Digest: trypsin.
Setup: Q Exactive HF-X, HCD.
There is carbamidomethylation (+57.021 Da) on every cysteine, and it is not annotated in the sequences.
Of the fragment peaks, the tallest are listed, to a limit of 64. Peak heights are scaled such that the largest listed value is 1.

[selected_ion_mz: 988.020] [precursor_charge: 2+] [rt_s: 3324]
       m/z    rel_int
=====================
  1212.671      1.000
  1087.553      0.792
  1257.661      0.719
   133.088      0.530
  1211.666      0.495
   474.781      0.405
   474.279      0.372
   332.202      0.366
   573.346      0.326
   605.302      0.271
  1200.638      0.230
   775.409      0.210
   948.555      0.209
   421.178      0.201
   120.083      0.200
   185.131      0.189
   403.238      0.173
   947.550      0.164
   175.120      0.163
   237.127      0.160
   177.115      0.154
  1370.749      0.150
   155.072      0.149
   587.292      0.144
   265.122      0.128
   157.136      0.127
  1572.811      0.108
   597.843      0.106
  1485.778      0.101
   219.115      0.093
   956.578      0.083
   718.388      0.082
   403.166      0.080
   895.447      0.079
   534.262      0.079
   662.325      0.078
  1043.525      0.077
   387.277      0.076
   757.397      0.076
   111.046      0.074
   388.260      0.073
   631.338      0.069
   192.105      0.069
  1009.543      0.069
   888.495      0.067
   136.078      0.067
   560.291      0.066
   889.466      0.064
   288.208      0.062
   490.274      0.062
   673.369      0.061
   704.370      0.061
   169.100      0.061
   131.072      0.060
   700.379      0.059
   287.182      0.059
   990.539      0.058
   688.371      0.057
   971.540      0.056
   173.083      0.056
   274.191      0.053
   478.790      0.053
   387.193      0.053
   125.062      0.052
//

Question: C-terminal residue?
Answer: Arginine, written R.

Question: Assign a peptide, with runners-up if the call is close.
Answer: AIFASDLGLTPSNDGEVIR
Reliability: 90%

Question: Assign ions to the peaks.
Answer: 1087.553 -> y10, 1257.661 -> y12, 332.202 -> b3, 573.346 -> y5, 605.302 -> b6, 1200.638 -> y11, 775.409 -> b8, 421.178 -> FASD internal, 120.083 -> F immonium, 185.131 -> b2, 403.238 -> b4, 175.120 -> y1, 1370.749 -> y13, 587.292 -> b6-H2O, 157.136 -> a2, 1572.811 -> y15, 1485.778 -> y14, 219.115 -> FA internal, 718.388 -> b7, 387.277 -> y3, 757.397 -> b8-H2O, 888.495 -> b9, 288.208 -> y2, 490.274 -> b5, 700.379 -> b7-H2O, 688.371 -> y6, 971.540 -> b10-H2O, 387.193 -> ASDL internal